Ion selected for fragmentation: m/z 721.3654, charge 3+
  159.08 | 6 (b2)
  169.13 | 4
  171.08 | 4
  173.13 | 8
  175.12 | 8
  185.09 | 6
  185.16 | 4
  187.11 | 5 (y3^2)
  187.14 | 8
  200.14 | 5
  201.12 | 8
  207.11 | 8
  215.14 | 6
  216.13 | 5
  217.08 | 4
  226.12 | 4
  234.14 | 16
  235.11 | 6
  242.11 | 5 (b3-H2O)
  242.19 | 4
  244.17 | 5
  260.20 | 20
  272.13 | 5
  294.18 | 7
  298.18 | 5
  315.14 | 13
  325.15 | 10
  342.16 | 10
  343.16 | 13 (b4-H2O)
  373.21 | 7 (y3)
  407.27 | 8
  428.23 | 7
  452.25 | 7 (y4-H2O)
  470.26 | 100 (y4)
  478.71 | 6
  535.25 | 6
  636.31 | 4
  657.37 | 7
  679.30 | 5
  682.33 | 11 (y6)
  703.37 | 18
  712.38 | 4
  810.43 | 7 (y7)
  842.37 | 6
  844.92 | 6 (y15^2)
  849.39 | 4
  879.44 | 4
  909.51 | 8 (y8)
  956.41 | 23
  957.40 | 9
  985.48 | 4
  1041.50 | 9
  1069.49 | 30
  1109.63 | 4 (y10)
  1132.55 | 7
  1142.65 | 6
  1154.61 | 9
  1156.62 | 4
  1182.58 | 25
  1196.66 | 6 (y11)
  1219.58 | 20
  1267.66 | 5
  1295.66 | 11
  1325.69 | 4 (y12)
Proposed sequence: ASTTISFEESSIVKPDPPEK, probability 99%
Elemental formula: C95H152N22O35; Monoisotopic mass: 2161.0790 Da; Explained intensity: 31%; Bond coverage: 10 of 19; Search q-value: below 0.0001; Species: Danio rerio

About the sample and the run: Organism(s): Danio rerio. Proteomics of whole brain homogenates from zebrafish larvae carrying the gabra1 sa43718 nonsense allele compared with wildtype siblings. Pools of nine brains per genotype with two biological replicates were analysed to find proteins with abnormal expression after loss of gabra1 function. Sample details: material: whole brain homogenate. Protease for the digest: trypsin. Data acquired on Q Exactive.